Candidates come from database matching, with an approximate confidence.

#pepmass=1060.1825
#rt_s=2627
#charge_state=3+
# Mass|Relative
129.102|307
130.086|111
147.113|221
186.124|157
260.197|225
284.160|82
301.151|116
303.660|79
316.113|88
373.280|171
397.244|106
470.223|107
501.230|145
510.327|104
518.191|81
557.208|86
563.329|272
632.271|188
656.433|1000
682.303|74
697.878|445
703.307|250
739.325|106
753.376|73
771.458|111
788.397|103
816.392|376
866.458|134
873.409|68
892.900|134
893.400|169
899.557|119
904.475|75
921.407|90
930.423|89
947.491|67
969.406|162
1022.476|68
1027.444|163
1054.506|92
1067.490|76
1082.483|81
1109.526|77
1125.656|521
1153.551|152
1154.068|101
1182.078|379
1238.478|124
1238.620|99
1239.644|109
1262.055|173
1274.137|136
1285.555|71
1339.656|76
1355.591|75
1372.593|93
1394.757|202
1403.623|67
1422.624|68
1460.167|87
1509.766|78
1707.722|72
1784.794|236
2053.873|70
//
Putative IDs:
  GKDEAMAIGGHW[Dioxidation]SPSLDGPDPEKDPSVLIK	90%
Molecular formula: C138H216N36O48S; Intensity explained: 82%; Backbone bonds with an ion: 21 of 29; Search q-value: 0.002; Organism: Homo sapiens; Precursor neutral mass: 3177.526 Da; Order not fixed by the main ion series: G1-K2, E4-A5, P14-L16, P19-D20, P21-E22, P25-V27
Labelled peaks: 129.10 (y1-H2O), 130.09 (y1-NH3), 147.11 (y1), 186.12 (b2), 260.20 (y2), 284.16 (int. PSV), 301.15 (b3), 316.11 (int. DEA), 373.28 (y3), 397.24 (int. PSVL), 470.22 (int. DPEK), 501.23 (b5), 510.33 (int. PSVLI), 563.33 (y10²⁺), 632.27 (b6), 656.43 (y6), 682.30 (int. PDPEKD), 697.88 (y13²⁺), 703.31 (b7), 771.46 (y7), 788.40 (a8), 816.39 (b8), 873.41 (b9), 892.90 (b17²⁺), 893.40 (b17²⁺ M+1), 899.56 (y8), 921.41 (b18²⁺), 930.42 (b10), 947.49 (y18²⁺), 1027.44 (b20²⁺), 1054.51 (p-NH3³⁺), 1067.49 (b11), 1125.66 (y10), 1182.08 (y22²⁺), 1238.62 (y23²⁺), 1262.06 (b24²⁺), 1274.14 (y24²⁺), 1285.56 (b12), 1339.66 (y25²⁺), 1372.59 (b13), 1394.76 (y13), 1403.62 (b27²⁺), 1460.17 (b28²⁺), 1509.77 (y14), 1784.79 (b17), 2053.87 (b20)

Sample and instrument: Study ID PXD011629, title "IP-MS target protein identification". Experimental condition: material: SDS-PAGE gel band of immunoprecipitate; treatment: immunoprecipitation with monoclonal antibody; extract: antibody pull-down, in-gel digest. The protein sample was treated with trypsin for digestion. Note that fragmentation was by HCD.